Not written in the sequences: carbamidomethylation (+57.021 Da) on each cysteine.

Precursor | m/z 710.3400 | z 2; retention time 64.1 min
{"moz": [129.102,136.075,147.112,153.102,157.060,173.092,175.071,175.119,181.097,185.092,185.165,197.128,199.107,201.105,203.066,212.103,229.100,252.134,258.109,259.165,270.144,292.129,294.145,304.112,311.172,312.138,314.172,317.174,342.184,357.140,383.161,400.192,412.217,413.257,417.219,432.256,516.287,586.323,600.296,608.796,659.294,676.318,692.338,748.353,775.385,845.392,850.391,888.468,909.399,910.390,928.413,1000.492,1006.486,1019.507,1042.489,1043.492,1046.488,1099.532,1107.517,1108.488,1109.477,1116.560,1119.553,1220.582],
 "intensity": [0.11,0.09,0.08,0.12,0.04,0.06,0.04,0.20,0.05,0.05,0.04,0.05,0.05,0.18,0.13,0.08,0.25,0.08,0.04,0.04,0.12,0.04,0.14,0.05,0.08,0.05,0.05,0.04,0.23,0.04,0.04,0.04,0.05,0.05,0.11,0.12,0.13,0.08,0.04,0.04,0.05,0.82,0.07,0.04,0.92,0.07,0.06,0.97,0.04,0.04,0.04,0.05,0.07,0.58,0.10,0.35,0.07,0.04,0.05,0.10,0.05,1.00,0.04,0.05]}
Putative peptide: SDTPMLVCVNQR
P(correct): 99%
Modified residues: only the fixed ones
Precursor error: +0.6 ppm
Explained intensity: 65%
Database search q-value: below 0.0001
Precursor neutral mass: 1418.665 Da
Assigned peaks: y9 at 1116.560 | y7 at 888.468 | y6 at 775.385 | y5 at 676.318 | y8 at 1019.507 | internal-PM at 229.100 | internal-PML at 342.184 | y1 at 175.119 | internal-PM-CO at 201.105 | y4 at 516.287 | b2 at 203.066 | y3 at 417.219 | internal-TP-H2O at 181.097 | y5-NH3 at 659.294 | b3 at 304.112 | internal-TP at 199.107 | y3-NH3 at 400.192 | a2 at 175.071 | y9-NH3 at 1099.532

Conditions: The sample: organism: Cuerna striata; material: spermatostyles (pooled from several males); extract: SDS-PAGE gel slice, in-gel tryptic digest; fraction: gel slice 4. For digestion, trypsin was used. The mass spectrometer was Orbitrap Fusion Lumos.